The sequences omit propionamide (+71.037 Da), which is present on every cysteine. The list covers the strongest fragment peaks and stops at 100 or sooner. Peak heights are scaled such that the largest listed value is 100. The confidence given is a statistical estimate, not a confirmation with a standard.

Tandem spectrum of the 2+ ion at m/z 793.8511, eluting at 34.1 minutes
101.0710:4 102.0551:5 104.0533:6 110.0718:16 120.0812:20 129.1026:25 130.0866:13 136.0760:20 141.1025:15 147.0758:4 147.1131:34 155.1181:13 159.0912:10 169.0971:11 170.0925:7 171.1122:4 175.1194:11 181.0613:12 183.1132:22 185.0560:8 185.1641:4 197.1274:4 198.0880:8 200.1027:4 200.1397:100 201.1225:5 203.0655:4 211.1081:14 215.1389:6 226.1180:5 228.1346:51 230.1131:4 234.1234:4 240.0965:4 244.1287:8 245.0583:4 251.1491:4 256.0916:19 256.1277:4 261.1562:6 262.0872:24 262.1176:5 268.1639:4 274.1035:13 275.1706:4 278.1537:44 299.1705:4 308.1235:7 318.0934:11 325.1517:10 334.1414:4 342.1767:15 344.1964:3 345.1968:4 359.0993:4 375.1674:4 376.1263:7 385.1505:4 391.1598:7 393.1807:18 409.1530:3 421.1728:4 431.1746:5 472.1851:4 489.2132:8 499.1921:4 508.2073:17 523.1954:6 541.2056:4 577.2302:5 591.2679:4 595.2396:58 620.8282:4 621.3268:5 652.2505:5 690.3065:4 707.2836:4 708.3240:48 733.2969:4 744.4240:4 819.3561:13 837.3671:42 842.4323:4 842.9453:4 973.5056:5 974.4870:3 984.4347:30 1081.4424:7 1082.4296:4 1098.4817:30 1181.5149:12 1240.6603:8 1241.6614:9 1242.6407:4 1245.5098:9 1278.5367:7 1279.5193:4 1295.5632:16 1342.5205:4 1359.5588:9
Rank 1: NLNM[+15.9949]NFELSDDMK
How sure: high, 90%
PTMs: oxidation on M4
Calculated monoisotopic mass: 1585.6752 Da
Error: +7.8 ppm
Matched intensity: 69%
Bonds covered: 11 of 12
Stretches of unproven order: N1-L2
Peak labels: 102.0551 immonium E; 104.0533 immonium M; 120.0812 immonium F; 129.1026 y1-18; 130.0866 y1-17; 147.1131 y1; 183.1132 int LS-18; 185.0560 int SD-18; 200.1397 a2; 201.1225 int LS; 203.0655 int SD; 211.1081 b2-17; 228.1346 b2; 234.1234 int NF-28; 262.0872 int NM[+15.9949]; 262.1176 int NF; 278.1537 y2; 318.0934 int SDD; 325.1517 b3-17; 342.1767 b3; 375.1674 y3-18; 376.1263 int NM[+15.9949]N; 391.1598 int NFE; 393.1807 y3; 409.1530 int M[+15.9949]NF; 431.1746 int LSDD; 472.1851 b4-17; 489.2132 b4; 508.2073 y4; 523.1954 int NM[+15.9949]NF; 577.2302 y5-18; 595.2396 y5; 690.3065 y6-18; 708.3240 y6; 733.2969 b6-17; 819.3561 y7-18; 837.3671 y7; 984.4347 y8; 1081.4424 y9-17; 1098.4817 y9; 1181.5149 y10-64; 1245.5098 y10; 1295.5632 y11-64; 1342.5205 y11-17; 1359.5588 y11

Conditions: Cleavage enzyme: trypsin. Acquisition was done on Q Exactive.